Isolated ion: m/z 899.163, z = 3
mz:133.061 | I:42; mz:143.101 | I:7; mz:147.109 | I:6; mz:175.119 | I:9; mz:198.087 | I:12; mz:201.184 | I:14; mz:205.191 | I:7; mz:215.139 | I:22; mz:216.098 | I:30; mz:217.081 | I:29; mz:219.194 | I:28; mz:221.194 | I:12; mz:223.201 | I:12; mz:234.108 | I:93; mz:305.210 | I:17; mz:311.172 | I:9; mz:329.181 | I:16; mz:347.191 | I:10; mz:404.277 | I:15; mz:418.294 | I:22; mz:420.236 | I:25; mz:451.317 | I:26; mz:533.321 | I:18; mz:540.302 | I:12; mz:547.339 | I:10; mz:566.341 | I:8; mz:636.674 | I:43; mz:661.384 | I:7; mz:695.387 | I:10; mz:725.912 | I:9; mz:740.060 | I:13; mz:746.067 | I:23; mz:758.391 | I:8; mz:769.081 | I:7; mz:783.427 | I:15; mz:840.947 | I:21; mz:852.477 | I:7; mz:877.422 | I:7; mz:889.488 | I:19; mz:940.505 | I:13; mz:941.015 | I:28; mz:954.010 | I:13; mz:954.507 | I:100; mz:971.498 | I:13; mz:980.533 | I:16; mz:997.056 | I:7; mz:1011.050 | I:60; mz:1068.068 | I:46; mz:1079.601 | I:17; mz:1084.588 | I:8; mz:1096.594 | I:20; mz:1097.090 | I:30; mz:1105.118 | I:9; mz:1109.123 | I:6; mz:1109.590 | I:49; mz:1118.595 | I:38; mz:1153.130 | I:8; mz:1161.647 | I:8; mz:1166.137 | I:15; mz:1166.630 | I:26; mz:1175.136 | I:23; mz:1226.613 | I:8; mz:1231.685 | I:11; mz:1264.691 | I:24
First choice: [iTRAQ8plex]-LENLDQ[Deamidated]K[iTRAQ8plex]DDNLINTLITN
Probability correct: 0.98
Mods: an iTRAQ 8-plex tag on the N-terminus, deamidation on Q6 and an iTRAQ 8-plex tag on K7; Formula: C102[13C]14H195N29[15N]2O41; Calculated monoisotopic mass: 2694.4537 Da; Matched intensity: 57%; Cleavages seen: 14 of 17
Explained peaks: y1 +N 133.061 | y2 +T 234.108 | y3 +I 347.191 | b1 +[iTRAQ8plex]-L 418.294 | b2 +E 547.339 | b3 +N 661.384 | b5 +LD 889.488 | b7^2 +Q[Deamidated]K[iTRAQ8plex] 725.912 | b8^2 +D 783.427 | b9^2 +D 840.947 | b11^2 +NL 954.507 | b12^2 +I 1011.050 | b13^2 +N 1068.068 | b14^2 +T 1118.595 | b15^2 +L 1175.136 | b16^2 +I 1231.685 | y2-H2O 216.098 | y2-NH3 217.081 | y3-H2O 329.181 | b14-H2O^2 1109.590 | b15-H2O^2 1166.137 | b15-NH3^2 1166.630 | TL internal 215.139 | tag ion 305.210

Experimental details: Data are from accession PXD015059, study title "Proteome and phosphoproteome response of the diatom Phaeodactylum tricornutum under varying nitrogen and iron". Source organism: Phaeodactylum tricornutum. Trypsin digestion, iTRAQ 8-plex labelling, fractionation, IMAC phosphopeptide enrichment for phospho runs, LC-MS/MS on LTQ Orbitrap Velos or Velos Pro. Sample conditions: material: cells. Proteins were cut into peptides with trypsin. Measurements were performed with LTQ Orbitrap Velos as the instrument.